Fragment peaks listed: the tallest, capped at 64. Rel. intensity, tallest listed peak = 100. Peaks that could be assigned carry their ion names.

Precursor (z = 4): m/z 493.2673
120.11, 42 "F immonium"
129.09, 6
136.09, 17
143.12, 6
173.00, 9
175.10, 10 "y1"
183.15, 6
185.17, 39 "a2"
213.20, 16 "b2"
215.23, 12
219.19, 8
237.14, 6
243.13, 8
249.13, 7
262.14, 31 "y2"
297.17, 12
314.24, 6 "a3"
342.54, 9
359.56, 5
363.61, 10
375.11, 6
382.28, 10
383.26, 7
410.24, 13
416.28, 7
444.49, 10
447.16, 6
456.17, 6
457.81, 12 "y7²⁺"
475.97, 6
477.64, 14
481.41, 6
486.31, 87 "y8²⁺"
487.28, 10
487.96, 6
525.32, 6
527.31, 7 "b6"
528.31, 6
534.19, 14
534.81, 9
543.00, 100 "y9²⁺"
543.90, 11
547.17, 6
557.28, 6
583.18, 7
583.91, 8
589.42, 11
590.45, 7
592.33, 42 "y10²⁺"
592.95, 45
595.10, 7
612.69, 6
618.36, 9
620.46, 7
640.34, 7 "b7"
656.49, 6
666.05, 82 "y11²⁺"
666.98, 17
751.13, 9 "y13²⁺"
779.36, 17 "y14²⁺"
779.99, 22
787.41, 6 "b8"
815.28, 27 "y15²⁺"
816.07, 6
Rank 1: VLEAGGLFVLGTERHESR, 99%
Chemical formula: C86H140N26O27; Theoretical neutral mass: 1969.0381 Da; From protein: Protein translocase subunit SecA (secA, A0A147J9K7); Measured neutral mass: 1969.040 Da; Order not shown by the fragments: V1-L2, T12-E16

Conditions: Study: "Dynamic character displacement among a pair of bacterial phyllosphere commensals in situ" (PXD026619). Species listed for the study: Rhizobium sp. Leaf68 and Sphingomonas sp. Leaf257. Enzyme: trypsin. The spectra come from Orbitrap Fusion, and fragmentation was by HCD. Fragments were measured at unit resolution, so match them within 0.5 m/z.